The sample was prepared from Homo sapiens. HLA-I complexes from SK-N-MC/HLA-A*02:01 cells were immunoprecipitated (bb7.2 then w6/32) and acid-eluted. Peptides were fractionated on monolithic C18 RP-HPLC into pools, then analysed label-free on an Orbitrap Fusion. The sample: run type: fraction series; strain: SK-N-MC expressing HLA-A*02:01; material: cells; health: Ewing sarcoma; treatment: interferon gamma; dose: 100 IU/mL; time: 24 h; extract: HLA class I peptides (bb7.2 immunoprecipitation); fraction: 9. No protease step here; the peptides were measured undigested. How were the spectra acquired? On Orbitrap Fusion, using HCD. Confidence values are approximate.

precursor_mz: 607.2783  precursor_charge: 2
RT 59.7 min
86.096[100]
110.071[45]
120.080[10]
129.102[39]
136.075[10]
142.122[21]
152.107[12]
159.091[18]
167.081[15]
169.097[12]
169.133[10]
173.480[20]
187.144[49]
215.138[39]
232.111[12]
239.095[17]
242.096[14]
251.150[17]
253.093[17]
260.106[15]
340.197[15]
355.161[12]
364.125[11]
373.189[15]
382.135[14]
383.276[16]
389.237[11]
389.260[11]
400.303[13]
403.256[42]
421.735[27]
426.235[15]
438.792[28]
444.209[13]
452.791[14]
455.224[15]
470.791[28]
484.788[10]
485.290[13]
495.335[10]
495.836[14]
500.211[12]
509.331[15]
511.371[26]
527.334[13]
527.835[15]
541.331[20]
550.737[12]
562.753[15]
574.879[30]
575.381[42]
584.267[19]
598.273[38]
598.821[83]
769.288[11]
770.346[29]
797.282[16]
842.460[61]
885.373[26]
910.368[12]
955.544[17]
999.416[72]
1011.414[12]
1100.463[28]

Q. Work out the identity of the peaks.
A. L/I immonium at 86.096, y8 at 999.416, a2 at 187.144, H immonium at 110.071, b2 at 215.138, parent-H2O++ at 598.273, y6 at 770.346, y9 at 1100.463, y7 at 885.373, y5 at 584.267, W immonium at 159.091, b9++ at 562.753, y4 at 455.224, y3 at 340.197, int EDH at 382.135, b4 at 444.209, y9++ at 550.737, y8++ at 500.211, b8 at 1011.414, int EDH-H2O at 364.125

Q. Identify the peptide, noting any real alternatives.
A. LTNDWEDHLA
Match confidence: almost certain

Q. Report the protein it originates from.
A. Heat shock protein HSP 90-alpha A2 (HSP90AA2P, Q14568), residues 315 to 324; number of other genes with the same peptide: 2.

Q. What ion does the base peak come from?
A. m/z 86.096 is assigned as L/I immonium, that is, the immonium ion of leucine or isoleucine.